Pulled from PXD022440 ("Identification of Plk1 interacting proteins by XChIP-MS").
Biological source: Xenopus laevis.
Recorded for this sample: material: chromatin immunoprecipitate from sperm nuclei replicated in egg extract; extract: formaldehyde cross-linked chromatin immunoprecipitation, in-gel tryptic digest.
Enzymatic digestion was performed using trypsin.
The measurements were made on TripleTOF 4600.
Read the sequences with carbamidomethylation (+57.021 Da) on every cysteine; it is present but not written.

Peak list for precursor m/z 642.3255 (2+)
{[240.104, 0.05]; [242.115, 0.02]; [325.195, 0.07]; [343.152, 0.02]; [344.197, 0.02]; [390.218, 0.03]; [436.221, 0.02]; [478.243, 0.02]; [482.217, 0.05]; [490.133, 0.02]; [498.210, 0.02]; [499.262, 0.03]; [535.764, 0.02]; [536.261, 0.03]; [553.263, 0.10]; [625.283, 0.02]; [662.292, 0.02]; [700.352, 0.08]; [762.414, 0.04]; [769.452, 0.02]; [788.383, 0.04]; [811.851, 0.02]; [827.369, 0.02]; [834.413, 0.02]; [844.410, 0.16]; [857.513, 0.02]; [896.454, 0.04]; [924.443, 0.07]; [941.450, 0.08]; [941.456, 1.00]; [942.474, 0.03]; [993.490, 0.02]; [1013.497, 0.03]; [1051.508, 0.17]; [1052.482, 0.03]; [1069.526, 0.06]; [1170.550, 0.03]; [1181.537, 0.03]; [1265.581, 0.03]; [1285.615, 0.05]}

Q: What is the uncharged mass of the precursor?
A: Multiplying (m/z − 1.00728) by 2 gives a neutral mass of 1282.636 Da.

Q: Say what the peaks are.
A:
390.22 → y3 +SQR
553.26 → y4 +Y
700.35 → y5 +F
844.41 → y7 +GS
941.45 → y8 +P
1069.53 → y9 +Q
1170.55 → y10 +T
536.26 → y4-NH3
827.37 → y7-NH3
924.44 → y8-NH3
1051.51 → y9-H2O
1052.48 → y9-NH3
325.20 → b3-H2O
242.12 → internal PGS

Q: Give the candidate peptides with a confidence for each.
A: LTQPGSFYSQR, 0.99